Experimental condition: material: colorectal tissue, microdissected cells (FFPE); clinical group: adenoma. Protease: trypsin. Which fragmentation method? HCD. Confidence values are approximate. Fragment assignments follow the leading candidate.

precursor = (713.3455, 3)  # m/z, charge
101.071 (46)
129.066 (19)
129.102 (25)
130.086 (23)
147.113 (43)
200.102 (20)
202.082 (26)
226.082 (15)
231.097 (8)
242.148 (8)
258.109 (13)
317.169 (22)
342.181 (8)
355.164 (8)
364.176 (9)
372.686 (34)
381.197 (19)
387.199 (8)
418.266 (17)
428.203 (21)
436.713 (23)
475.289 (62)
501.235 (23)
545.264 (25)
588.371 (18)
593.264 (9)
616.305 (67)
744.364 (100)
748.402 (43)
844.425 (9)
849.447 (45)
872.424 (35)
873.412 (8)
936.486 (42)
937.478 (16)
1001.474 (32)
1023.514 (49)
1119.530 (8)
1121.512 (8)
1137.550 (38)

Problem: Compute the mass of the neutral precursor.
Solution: 2137.015 Da. Working: subtract the proton mass 1.00728 from the m/z, then multiply by 3.

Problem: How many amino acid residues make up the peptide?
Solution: 20 residues long.

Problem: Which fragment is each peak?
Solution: 147.11 y1, 418.27 y4, 475.29 y5, 588.37 y6, 748.40 y7, 849.45 y8, 936.49 y9, 1023.51 y10, 1137.55 y11, 231.10 b2, 387.20 b3, 545.26 b5, 616.31 b6, 744.36 b7, 372.69 b7^2, 872.42 b8, 436.71 b8^2, 1001.47 b9, 501.24 b9^2, 129.10 y1-18, 130.09 y1-17, 364.18 b7-17^2, 428.20 b8-17^2, 593.26 b11-17^2, 844.43 a8, 200.10 internal AQ, 202.08 internal NS, 258.11 internal QE, 101.07 imm(Q)

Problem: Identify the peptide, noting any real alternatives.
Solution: TERASAQQENSSTC[+57.0215]IGSAIK
Reliability: secure, 99%

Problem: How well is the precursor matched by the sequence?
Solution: The calculated m/z is 713.3429, so the error is +3.6 ppm.

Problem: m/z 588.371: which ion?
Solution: Peak at m/z 588.371, assigned y6: the last 6 residues (IGSAIK), charge 1+.

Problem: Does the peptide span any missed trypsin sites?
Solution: The number of missed sites is 1: after R3.

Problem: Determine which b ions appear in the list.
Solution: b2, b3, b5, b6, b7, b8 and b9.